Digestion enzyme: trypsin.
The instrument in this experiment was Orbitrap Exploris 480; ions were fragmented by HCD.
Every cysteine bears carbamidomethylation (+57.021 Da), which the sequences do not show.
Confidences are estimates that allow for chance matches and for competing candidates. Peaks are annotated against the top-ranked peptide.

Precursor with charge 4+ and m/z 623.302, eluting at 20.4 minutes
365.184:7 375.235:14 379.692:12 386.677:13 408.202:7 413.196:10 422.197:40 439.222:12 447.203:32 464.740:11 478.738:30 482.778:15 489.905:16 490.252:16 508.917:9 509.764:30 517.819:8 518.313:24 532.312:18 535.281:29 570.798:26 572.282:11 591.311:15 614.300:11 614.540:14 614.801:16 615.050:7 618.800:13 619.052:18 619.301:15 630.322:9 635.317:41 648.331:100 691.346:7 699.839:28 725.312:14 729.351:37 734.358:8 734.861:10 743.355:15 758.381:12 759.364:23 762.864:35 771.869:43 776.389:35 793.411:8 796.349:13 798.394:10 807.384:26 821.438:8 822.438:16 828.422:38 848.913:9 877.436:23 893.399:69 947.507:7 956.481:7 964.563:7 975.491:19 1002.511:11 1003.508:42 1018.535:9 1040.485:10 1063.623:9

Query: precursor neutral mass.
With 1.00728 as the proton mass, (m/z − 1.00728) × 4 = 2489.179 Da.

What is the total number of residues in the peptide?
The peptide is 23 residues long.

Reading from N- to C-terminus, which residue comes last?
That is arginine (R).

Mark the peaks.
375.235 (y3 +SLR), 591.311 (y5 +TD), 648.331 (y6 +G), 776.389 (y7 +Q), 877.436 (y8 +T), 439.222 (y8++), 619.301 (y18+++), 386.677 (b6++), 422.197 (b7++ +A), 956.481 (b8 +I), 478.738 (b8++), 535.281 (b9++ +L), 570.798 (b10++ +A), 635.317 (b11++ +E), 699.839 (b12++ +E), 743.355 (b13++ +S), 771.869 (b14++ +G), 807.384 (b15++ +A), 572.282 (b16+++ +T), 630.322 (y6-H2O), 758.381 (y7-H2O), 759.364 (y7-NH3), 379.692 (y7-H2O++), 413.196 (b7-H2O++), 734.358 (b13-H2O++), 762.864 (b14-H2O++), 848.913 (b16-H2O++), 618.800 (p-H2O++++), 619.052 (p-NH3++++), 734.861 (b13-H2O++ 13C)

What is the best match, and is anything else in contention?
ERHPDHAILAEESGATQGTDSLR
Conf.: 0.99

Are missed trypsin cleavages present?
1 left uncut: after R2.

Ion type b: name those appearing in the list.
b6, b7, b8, b9, b10, b11, b12, b13, b14, b15 and b16.

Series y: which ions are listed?
y3, y5, y6, y7, y8 and y18.